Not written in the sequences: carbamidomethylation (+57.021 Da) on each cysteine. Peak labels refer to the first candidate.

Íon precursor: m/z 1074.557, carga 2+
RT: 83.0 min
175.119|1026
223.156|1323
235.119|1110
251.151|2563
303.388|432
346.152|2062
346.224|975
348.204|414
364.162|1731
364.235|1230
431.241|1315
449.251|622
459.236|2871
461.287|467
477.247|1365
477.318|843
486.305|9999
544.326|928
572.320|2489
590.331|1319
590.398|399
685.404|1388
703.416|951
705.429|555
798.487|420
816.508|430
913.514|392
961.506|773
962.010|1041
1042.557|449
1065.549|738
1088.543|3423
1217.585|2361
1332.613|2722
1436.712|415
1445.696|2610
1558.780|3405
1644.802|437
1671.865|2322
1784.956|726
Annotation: 175.119 (y1), 223.156 (internal-HL-CO), 235.119 (internal-PH), 251.151 (internal-HL), 346.152 (b3-H2O), 348.204 (internal-PHL), 364.162 (b3), 364.235 (internal-HLI), 449.251 (a4), 459.236 (b4-H2O), 461.287 (internal-PHLI), 477.247 (b4), 477.318 (internal-HLIL), 486.305 (y4), 572.320 (b5-H2O), 590.331 (b5), 685.404 (b6-H2O), 703.416 (b6), 798.487 (b7-H2O), 913.514 (b8-H2O), 961.506 (y17²⁺), 962.010 (y17²⁺ 13C), 1042.557 (b9-H2O), 1065.549 (prec-H2O²⁺), 1088.543 (y10), 1217.585 (y11), 1332.613 (y12), 1445.696 (y13), 1558.780 (y14), 1644.802 (b15-H2O), 1671.865 (y15), 1784.956 (y16)
Top candidate: EPHLILLDEPTGTMDPITR
ID confidence: 0.99
Theoretical neutral mass: 2147.0933 Da
Intensity explained: 91%
Cleavages seen: 10 of 18
Stretches of unproven order: E1-P2, P10-D15, P16-T18

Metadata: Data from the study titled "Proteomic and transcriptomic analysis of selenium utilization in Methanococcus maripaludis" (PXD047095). Sample species: Methanococcus maripaludis. The study asks which genes and proteins of the methanogenic archaeon Methanococcus maripaludis respond to selenium supply. Five replicate cultures grown with selenite (culture 0) were serially passaged eight times in selenium-free medium (cultures 1 to 8), and the proteome and transcriptome of selenium-adequate and selenium-depleted cells were compared. Selenium sources and putative transporter mutants were further tested with a reporter strain. Recorded for this sample: strain: JJ (DSM 2067); genome: CP026606; material: cells; medium: McSe medium. The peptides result from digestion with trypsin. Instrument used: Q Exactive. Fragmentation used: HCD.